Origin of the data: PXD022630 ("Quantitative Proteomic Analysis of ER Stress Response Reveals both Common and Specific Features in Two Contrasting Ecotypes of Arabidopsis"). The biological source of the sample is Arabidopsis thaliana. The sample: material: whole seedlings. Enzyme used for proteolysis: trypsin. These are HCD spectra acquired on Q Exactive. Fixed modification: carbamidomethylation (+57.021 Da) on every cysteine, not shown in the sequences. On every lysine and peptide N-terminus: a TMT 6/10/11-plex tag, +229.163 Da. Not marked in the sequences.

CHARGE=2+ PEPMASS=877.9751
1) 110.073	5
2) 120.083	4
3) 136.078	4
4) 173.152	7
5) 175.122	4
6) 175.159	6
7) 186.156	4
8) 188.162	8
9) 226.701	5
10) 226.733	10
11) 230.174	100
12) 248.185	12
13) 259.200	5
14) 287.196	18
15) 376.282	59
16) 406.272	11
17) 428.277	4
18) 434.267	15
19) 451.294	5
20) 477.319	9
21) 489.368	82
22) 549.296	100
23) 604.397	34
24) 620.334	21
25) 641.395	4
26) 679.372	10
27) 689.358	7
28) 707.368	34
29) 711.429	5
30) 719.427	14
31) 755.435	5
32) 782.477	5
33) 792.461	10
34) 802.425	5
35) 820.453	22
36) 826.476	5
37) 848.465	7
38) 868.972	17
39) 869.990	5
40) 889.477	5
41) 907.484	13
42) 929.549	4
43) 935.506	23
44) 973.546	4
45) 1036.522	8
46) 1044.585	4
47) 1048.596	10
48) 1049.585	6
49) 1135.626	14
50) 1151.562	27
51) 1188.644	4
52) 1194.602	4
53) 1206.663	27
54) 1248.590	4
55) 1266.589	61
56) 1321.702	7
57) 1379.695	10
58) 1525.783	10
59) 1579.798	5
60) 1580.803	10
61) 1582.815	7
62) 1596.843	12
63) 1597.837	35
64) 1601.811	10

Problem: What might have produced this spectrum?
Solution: GFDASLSEDDIK [0.99]

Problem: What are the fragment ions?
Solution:
mz,ion
120.083,Imm-F
230.174,tag ion
259.200,a1
287.196,b1
376.282,y1
406.272,a2
434.267,b2
489.368,y2
549.296,b3
604.397,y3
620.334,b4
679.372,a5
689.358,b5-H2O
707.368,b5
719.427,y4
792.461,a6
820.453,b6
848.465,y5
868.972,precursor-H2O++
889.477,b7-H2O
907.484,b7
935.506,y6
1036.522,b8
1048.596,y7
1049.585,y7 M+1
1135.626,y8
1151.562,b9
1188.644,y9-H2O
1206.663,y9
1248.590,b10-H2O
1266.589,b10
1321.702,y10